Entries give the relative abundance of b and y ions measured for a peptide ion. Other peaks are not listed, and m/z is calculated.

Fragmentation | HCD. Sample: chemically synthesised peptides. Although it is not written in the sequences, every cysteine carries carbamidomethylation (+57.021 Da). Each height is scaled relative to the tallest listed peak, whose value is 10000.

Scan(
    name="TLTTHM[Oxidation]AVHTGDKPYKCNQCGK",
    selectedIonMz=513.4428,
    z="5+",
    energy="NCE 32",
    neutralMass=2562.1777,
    mzs=[147.113,204.134,215.139,364.165,504.750,564.924,577.758,621.626,641.805,670.638,716.324,727.829,750.007,766.297,778.353],
    intensities=[3655,3538,3914,5156,2163,10000,6313,4551,3132,1985,4585,2585,2786,3438,6997],
    ann=["y1","y2","b2","y3","b9++","y14+++","y9++","y16+++","y10++","y17+++","y18+++","y12++","y19+++","y6","y13++"]
)

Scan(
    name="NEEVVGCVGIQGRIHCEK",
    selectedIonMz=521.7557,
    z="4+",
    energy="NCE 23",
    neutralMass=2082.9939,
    mzs=[147.113,244.093,373.135,380.870,432.900,472.204,486.243,505.250,514.259,538.273,570.801,571.296,599.311,614.310,628.294,648.846,728.861,757.372,788.324,806.906,887.393],
    intensities=[1075,1230,573,398,883,1737,855,1901,2681,1705,1440,2764,10000,891,986,4341,756,2393,1455,807,468],
    ann=["y1","b2","b3","y9+++","y11+++","b4","y12+++","y13+++","y8++","y14+++","y9++","y15+++","y10++","y16+++","b6","y11++","y12++","y13++","b7","y14++","b8"]
)

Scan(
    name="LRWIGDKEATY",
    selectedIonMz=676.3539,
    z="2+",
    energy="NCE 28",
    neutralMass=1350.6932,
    mzs=[182.081,270.192,283.129,354.166,435.253,456.272,483.209,499.775,535.293,569.356,585.817,611.304,619.812,626.377,726.330,741.404,783.352,869.499,896.436,998.542,1069.579,1082.515,1170.627],
    intensities=[2146,1653,5664,805,538,1024,436,5249,10000,5244,9048,1509,222,1266,202,6538,870,3013,281,3560,3625,836,202],
    ann=["y1","b2","y2","y3","b7++","b3","y4","b8++","b9++","b4","b10++","y5","y10++","b5","y6","b6","y7","b7","y8","b8","b9","y9","b10"]
)

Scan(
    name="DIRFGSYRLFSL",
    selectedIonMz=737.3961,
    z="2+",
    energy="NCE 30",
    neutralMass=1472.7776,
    mzs=[132.102,219.134,229.118,366.202,385.219,479.286,498.257,532.288,554.799,589.309,623.341,628.333,635.388,671.849,676.341,679.883,798.451,839.405,885.483,942.504,1089.573],
    intensities=[68,294,150,56,275,13,259,88,69,23,1044,123,39,178,52,10000,42,49,52,235,440],
    ann=["y1","y2","b2","y3","b3","y4","b8++","b4","b9++","b5","y10++","b10++","y5","b11++","b6","y11++","y6","b7","y7","y8","y9"]
)

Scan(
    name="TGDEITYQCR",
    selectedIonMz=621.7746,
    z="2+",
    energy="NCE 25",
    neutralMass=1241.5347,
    mzs=[159.076,175.119,274.103,335.150,364.163,403.146,420.705,463.208,485.227,516.230,542.740,571.251,617.278,626.271,727.319,780.341,840.403,908.400,969.446,1068.430,1084.473,1141.494],
    intensities=[723,333,2178,1042,69,3594,153,1658,72,1760,135,83,553,3301,10000,145,2627,83,871,41,576,213],
    ann=["b2","y1","b3","y2","y5++","b4","y6++","y3","y7++","b5","y8++","y9++","b6","y4","y5","b7","y6","b8","y7","b9","y8","y9"]
)

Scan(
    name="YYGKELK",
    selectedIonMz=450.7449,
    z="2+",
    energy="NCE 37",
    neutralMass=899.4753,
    mzs=[147.113,260.197,327.134,369.213,389.239,517.334,574.356,641.293,737.419],
    intensities=[4932,5103,751,826,4270,1317,10000,728,5298],
    ann=["y1","y2","b2","y6++","y3","y4","y5","b5","y6"]
)

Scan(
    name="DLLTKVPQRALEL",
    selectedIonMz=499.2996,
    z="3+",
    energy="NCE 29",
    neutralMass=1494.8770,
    mzs=[132.102,229.118,261.145,342.202,374.229,413.743,443.250,463.277,526.317,527.324,561.835,571.345,577.848,601.367,618.377,634.390,670.413,682.898,690.932,729.425,826.478,925.547,1053.641,1154.689],
    intensities=[1888,4606,213,610,66,1053,362,174,101,1578,142,131,4611,229,314,10000,356,1967,67,215,8220,1519,238,44],
    ann=["y1","b2","y2","b3","y3","y7++","b4","y8++","b9++","y9++","b10++","b5","y10++","y5","b11++","y11++","b6","b12++","y12++","y6","y7","y8","y9","y10"]
)

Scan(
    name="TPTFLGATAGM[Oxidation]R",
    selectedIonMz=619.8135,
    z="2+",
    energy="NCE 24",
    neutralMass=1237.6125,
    mzs=[175.119,199.108,300.155,322.154,379.176,396.705,447.224,450.213,470.239,520.763,551.261,560.308,569.290,617.329,622.298,679.319,688.366,789.414,792.403,860.451,917.473,939.472,1040.519,1064.508,1137.572],
    intensities=[268,2067,1031,121,1028,407,2778,1091,185,1213,2032,4219,3687,712,1852,10000,610,270,4160,180,30,1514,1316,53,47],
    ann=["y1","b2","b3","y2","y3","y8++","b4","y4","y9++","y10++","y5","b5","y11++","b6","y6","y7","b7","b8","y8","b9","b10","y9","y10","b11","y11"]
)

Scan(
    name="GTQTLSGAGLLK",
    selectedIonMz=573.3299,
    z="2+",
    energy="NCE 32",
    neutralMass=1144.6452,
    mzs=[147.113,159.076,260.197,287.135,373.281,388.183,430.302,501.267,501.340,558.361,645.393,758.477,859.525,987.583],
    intensities=[1493,859,1715,582,366,1119,1259,164,825,3594,10000,4741,5903,536],
    ann=["y1","b2","y2","b3","y3","b4","y4","b5","y5","y6","y7","y8","y9","y10"]
)

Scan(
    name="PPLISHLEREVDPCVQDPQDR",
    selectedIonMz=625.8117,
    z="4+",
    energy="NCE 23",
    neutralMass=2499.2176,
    mzs=[175.119,258.132,290.146,315.646,379.675,379.732,429.209,444.253,462.917,495.268,515.257,548.612,557.751,581.635,624.321,630.284,636.359,662.663,693.872,742.399,758.343,801.729,822.414,857.411,871.948,935.978,993.491,1114.495],
    intensities=[612,2078,260,754,1512,217,832,177,2595,437,8809,5591,1484,1588,2891,6104,646,4822,5669,1064,7104,882,10000,1975,4624,575,968,474],
    ann=["y1","y4++","y2","y5++","y6++","b7++","y7++","b8++","b12+++","b13+++","y4","b14+++","y9++","b15+++","b16+++","y5","b11++","b17+++","b12++","b13++","y6","y20+++","b14++","y7","b15++","b16++","b17++","y9"]
)

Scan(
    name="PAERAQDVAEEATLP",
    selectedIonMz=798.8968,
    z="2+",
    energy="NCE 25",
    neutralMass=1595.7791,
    mzs=[116.071,229.155,298.140,330.202,384.685,434.220,454.241,469.738,525.278,534.259,598.781,634.299,653.337,684.823,741.365,768.363,867.432,938.469,1067.512,1196.554,1267.591,1368.639,1481.723],
    intensities=[1672,2009,291,173,171,287,219,411,222,2235,7471,7959,892,10000,2181,1107,1910,1414,1617,635,845,1267,636],
    ann=["y1","y2","b3","y3","b7++","b8++","b4","b9++","b5","b10++","b11++","b12++","b6","b13++","b14++","b7","b8","b9","b10","b11","b12","b13","b14"]
)